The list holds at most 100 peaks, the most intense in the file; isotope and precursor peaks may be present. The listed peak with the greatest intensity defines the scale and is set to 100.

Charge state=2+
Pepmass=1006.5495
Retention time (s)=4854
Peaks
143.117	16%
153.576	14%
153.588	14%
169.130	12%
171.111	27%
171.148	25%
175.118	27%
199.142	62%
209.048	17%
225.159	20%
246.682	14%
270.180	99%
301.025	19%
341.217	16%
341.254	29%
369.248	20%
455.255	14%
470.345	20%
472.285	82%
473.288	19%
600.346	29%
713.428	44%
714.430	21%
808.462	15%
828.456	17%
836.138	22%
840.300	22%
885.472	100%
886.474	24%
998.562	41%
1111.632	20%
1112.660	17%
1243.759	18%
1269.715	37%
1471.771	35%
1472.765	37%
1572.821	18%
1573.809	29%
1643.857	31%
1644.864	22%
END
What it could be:
#1 VVAVATSDGTLIGDIQPLSR (confident, 99%)
Chemical formula: C87H150N24O30
Monoisotopic mass: 2011.0950 Da
Error: -5.2 ppm
Bond coverage: 14 of 19
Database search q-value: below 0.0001
From protein: Putative peptidase (tldD, A0A0K2GAC9)
Position in protein: 181-200
Precursor neutral mass: 2011.084 Da
Matched peaks: [(175.12, "y1"), (472.29, "y4"), (600.35, "y5"), (713.43, "y6"), (828.46, "y7"), (885.47, "y8"), (998.56, "y9"), (1111.63, "y10"), (1269.72, "y12"), (1471.77, "y14"), (1572.82, "y15"), (1643.86, "y16"), (199.14, "b2"), (270.18, "b3"), (369.25, "b4"), (455.26, "y4-NH3"), (171.15, "a2"), (341.25, "a4"), (143.12, "internal-VA-CO"), (171.11, "internal-VA"), (341.22, "internal-VAVA"), (473.29, "y4 iso1"), (714.43, "y6 iso1"), (886.47, "y8 iso1"), (1472.77, "y14 iso1"), (1644.86, "y16 iso1")]

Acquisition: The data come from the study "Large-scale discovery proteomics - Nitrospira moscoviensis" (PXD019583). organism=Nitrospira moscoviensis. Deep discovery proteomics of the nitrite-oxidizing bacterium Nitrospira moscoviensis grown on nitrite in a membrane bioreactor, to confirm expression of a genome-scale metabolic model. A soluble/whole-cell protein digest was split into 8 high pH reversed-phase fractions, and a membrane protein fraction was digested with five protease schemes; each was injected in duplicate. Digest: trypsin. Which instrument? Q Exactive.